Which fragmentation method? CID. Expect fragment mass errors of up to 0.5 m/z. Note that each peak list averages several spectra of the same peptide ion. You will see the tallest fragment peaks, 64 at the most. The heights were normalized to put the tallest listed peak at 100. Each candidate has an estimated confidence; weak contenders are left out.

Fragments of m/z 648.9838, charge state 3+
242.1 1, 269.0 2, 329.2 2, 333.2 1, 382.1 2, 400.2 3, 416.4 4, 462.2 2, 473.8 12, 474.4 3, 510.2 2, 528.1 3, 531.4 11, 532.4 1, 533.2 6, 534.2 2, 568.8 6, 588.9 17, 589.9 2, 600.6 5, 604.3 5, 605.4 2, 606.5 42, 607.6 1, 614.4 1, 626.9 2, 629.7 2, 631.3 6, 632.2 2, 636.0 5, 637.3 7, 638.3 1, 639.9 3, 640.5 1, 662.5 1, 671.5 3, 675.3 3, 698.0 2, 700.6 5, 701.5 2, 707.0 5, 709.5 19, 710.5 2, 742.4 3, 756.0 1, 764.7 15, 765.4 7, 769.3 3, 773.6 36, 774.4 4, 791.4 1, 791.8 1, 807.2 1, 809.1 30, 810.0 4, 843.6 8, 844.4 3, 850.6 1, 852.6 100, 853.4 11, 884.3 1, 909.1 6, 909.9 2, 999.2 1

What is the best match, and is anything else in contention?
GAISAQQLDDDRAAAESAR
Posterior probability: 99%
Lower-ranked matches: none found

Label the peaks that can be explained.
400.2 [b5] | 416.4 [y8^2] | 462.2 [y4] | 473.8 [y9^2] | 528.1 [b6] | 531.4 [y10^2] | 533.2 [y5] | 534.2 [y5 13C] | 588.9 [y11^2] | 604.3 [y6] | 605.4 [y6 13C] | 606.5 [y17^3] | 636.0 [b12^2] | 671.5 [b13^2] | 675.3 [y7] | 707.0 [b14^2] | 709.5 [y13^2] | 742.4 [b15^2] | 764.7 [y14-H2O^2 or y14-NH3^2] | 769.3 [b8] | 773.6 [y14^2] | 809.1 [y15^2] | 852.6 [y16^2] | 909.1 [y17^2]

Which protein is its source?
Uncharacterized protein YhiI (yhiI, P37626), residues 146 to 164.

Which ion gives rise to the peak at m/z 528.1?
For m/z 528.1, the assignment is b6: the first 6 residues (GAISAQ), charge 1+.

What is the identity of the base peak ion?
m/z 852.6 is y16^2: the last 16 residues (SAQQLDDDRAAAESAR), charge 2+.

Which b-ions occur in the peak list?
b5, b6, b8, b12, b13, b14 and b15.